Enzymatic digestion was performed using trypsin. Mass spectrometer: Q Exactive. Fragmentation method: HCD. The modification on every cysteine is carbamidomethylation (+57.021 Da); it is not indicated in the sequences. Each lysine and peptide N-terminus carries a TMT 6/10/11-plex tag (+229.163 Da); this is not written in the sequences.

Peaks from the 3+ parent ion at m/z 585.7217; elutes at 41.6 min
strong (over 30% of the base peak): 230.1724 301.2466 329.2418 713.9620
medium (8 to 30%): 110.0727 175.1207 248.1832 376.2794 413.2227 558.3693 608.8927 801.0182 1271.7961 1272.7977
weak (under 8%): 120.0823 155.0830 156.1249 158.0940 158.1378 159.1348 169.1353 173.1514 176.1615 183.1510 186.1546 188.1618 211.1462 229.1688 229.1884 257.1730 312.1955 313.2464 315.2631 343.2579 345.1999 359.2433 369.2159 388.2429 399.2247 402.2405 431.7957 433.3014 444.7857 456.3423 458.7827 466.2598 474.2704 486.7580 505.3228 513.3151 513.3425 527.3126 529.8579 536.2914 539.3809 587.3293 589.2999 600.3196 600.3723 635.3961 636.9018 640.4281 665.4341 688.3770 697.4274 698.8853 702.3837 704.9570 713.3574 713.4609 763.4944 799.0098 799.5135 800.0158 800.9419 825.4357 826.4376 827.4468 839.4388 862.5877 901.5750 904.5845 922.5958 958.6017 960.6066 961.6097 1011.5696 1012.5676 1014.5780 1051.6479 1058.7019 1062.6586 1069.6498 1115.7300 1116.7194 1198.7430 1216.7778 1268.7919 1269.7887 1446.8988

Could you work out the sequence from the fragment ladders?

Precursor record: m/z 585.7217 | charge 3+ | neutral mass 1754.143 Da.

y-ion ladder, read starting at the C-terminus, from H2O plus a proton (19.018):
y1 376.2794: +357.2616 = K(+229.16)
y2 505.3228: +129.0434 = E
y3 862.5877: +357.2649 = K(+229.16)
y5 1058.7019: +196.1142 = a gap that could be P + V
y6 1115.7300: +57.0281 = G
y7 1216.7778: +101.0478 = T
Last y -> MH+ (whole peptide): 538.37 = a gap, not read here

With a proton (1.007) as the starting point, the b ladder from the N-terminus reads:
b1 329.2418: +328.2345 = V with the terminal +229.16
b3 539.3809: +210.1391 = a gap that could be L/I + P
b4 640.4281: +101.0472 = T

These steps get as far as V<210.1391>TG<196.1142>KEK, leaving the gaps open.

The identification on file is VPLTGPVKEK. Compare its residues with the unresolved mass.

Gap 210.1391 -> PL (210.137)
Gap 196.1142 -> PV (196.121)
Calculated mass 1754.127 Da; observed 1754.143 Da.

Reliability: confident, 99%
Assignments:
m/z 376.2794: y1
m/z 505.3228: y2
m/z 862.5877: y3
m/z 431.7957: y3 2+
m/z 1058.7019: y5
m/z 529.8579: y5 2+
m/z 1115.7300: y6
m/z 558.3693: y6 2+
m/z 1216.7778: y7
m/z 608.8927: y7 2+
m/z 665.4341: y8 2+
m/z 713.9620: y9 2+
m/z 329.2418: b1
m/z 539.3809: b3
m/z 640.4281: b4
m/z 704.9570: y9-H2O 2+
m/z 301.2466: a1
m/z 312.1955: internal-PLT
m/z 369.2159: internal-PLTG
m/z 230.1724: cleaved tag